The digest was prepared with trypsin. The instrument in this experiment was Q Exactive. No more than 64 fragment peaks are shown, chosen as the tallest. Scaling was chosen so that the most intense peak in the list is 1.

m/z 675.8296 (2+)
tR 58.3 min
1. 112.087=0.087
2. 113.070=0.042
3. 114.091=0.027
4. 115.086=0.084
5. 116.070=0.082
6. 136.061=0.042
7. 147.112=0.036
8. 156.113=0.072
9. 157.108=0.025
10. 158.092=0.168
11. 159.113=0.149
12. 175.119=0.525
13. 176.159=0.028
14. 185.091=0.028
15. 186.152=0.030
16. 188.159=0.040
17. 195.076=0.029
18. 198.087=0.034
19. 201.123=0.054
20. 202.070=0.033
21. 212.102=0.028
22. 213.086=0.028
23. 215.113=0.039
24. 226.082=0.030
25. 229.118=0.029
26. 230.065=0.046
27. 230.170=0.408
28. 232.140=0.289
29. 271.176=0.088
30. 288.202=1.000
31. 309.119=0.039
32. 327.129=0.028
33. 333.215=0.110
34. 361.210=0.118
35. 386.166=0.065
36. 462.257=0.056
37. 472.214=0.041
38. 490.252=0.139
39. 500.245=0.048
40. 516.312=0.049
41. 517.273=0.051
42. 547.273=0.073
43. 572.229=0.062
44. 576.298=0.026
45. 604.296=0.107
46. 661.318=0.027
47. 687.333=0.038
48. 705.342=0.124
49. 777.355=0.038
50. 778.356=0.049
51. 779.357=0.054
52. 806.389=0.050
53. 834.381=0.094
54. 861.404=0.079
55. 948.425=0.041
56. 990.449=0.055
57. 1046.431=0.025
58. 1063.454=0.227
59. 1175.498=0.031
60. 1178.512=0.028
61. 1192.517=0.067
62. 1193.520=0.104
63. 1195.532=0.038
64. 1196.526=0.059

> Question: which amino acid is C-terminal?
Arginine [R].

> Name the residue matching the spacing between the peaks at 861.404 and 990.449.
Spacing 129.045 -> glutamate (E), residue mass 129.043.

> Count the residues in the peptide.
10 residues.

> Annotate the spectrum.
{"175.119": "y1 +R", "288.202": "y2 +L", "517.273": "y4 +ND", "861.404": "y8", "990.449": "y9 +E", "361.210": "b1 +[+229.1629]-M", "490.252": "b2 +E", "547.273": "b3 +G", "604.296": "b4 +G", "705.342": "b5 +T", "834.381": "b6 +E", "948.425": "b7 +N", "1063.454": "b8 +D", "157.108": "y1-H2O", "158.092": "y1-NH3", "271.176": "y2-NH3", "500.245": "y4-NH3", "687.333": "b5-H2O", "1046.431": "b8-NH3", "333.215": "a1", "462.257": "a2", "576.298": "a4", "806.389": "a6", "201.123": "internal-DL-CO", "229.118": "internal-DL", "112.087": "Imm-R-NH3", "230.170": "tag ion"}

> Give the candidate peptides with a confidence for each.
[+229.1629]-MEGGTENDLR
Estimated probability: 99%
Other candidates: none

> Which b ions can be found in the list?
b1, b2, b3, b4, b5, b6, b7 and b8.